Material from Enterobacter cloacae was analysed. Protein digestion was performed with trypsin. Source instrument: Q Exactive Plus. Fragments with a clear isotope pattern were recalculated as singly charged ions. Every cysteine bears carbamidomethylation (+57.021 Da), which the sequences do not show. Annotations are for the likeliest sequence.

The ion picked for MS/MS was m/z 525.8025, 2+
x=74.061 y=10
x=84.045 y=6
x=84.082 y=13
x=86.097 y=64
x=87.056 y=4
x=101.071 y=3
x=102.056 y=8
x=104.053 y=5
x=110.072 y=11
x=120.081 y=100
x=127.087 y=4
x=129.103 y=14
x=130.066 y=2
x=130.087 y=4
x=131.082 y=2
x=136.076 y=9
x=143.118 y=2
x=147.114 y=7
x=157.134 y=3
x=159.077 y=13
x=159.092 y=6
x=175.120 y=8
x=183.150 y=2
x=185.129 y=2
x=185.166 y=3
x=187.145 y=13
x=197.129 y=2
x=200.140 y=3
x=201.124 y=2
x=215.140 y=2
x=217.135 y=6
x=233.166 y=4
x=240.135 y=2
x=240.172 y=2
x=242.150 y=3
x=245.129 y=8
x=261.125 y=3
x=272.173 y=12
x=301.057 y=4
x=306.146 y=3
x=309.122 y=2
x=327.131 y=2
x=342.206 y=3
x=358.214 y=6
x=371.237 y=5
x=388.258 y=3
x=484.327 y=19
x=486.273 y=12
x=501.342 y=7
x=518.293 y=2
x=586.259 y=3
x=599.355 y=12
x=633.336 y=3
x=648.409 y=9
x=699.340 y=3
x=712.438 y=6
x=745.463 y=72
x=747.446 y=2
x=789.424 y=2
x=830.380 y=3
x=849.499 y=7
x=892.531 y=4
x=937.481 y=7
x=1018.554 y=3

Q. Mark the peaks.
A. 147.11 = y1+, 388.26 = y3+, 501.34 = y4+, 648.41 = y5+, 745.46 = y6+, 892.53 = y7+, 159.08 = b2+, 306.15 = b3+, 129.10 = y1-H2O+, 130.09 = y1-NH3+, 74.06 = a1+, 131.08 = a2+, 217.14 = internal-FP-CO, 242.15 = internal-IQ, 245.13 = internal-FP, 358.21 = internal-PFI, 486.27 = internal-PFIQ, 599.36 = internal-PFIQL, 84.05 = imm Q-NH3, 84.08 = imm K-NH3, 86.10 = imm L/I, 101.07 = imm Q, 120.08 = imm F

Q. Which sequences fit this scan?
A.
1) TGFPFIQLK: 99%

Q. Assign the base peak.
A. The peak at m/z 120.081 is the ion imm F, which here means the immonium ion of phenylalanine.

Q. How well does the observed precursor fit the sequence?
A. Calculated m/z 525.8028 implies an error of -0.5 ppm.